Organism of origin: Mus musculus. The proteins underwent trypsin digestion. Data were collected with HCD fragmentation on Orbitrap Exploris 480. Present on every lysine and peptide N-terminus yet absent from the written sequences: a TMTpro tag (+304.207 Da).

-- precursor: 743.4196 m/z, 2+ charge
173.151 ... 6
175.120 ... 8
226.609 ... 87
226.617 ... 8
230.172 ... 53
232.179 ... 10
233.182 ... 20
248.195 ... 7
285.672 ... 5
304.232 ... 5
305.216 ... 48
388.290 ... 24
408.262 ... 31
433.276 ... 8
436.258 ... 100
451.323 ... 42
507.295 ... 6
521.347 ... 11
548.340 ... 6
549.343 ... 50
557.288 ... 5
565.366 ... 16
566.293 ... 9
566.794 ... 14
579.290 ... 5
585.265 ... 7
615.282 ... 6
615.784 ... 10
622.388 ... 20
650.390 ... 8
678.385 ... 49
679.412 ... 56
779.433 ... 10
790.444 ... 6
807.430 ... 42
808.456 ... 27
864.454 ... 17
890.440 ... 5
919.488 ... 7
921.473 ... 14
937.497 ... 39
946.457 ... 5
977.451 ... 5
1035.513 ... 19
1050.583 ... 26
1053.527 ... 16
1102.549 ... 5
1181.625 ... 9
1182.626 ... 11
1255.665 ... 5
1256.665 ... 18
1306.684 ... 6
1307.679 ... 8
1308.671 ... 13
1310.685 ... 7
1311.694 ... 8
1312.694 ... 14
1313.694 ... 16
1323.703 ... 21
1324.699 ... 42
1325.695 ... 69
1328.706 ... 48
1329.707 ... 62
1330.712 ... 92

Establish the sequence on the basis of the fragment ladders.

A neutral mass of 1484.825 Da follows from the precursor at m/z 743.4196 with charge 2+.

In the y series, reading runs from the C-terminus and begins at water plus a proton (19.018):
y1 451.323: +432.305 = K(+304.21)
y2 565.366: +114.043 = N
y3 622.388: +57.022 = G
y4 679.412: +57.024 = G
y5 808.456: +129.044 = E
y6 937.497: +129.041 = E
y7 1050.583: +113.086 = L/I
Difference between MH+ and the last y ion: 435.25 = M with the terminal +304.21

The b-ion series, read from the N-terminus, with a start of 1.007 (one proton):
b1 436.258: +435.251 = M with the terminal +304.21
b2 549.343: +113.085 = L/I
b3 678.385: +129.042 = E
b4 807.430: +129.045 = E
b5 864.454: +57.024 = G
b6 921.473: +57.019 = G
b7 1035.513: +114.040 = N
How far from the last b ion to MH+ minus water? 432.31 = K(+304.21)

MIEEGGNK is the matched peptide, and its calculated mass is 1484.815 Da. The steps do not tell L from I, so the letters chosen there are not shown by the ladders.

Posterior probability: 0.99
Fragment ions: y(1) +K at 451.323, y(2) +N at 565.366, y(3) +G at 622.388, y(4) +G at 679.412, y(5) +E at 808.456, y(6) +E at 937.497, y(7) +I at 1050.583, b(1) +M at 436.258, b(2) +I at 549.343, b(3) +E at 678.385, b(4) +E at 807.430, b(5) +G at 864.454, b(6) +G at 921.473, b(7) +N at 1035.513, y(2)-NH3 at 548.340, y(5)-H2O at 790.444, y(6)-H2O at 919.488, a(1) at 408.262, a(2) at 521.347, a(3) at 650.390, a(4) at 779.433, tag ion at 305.216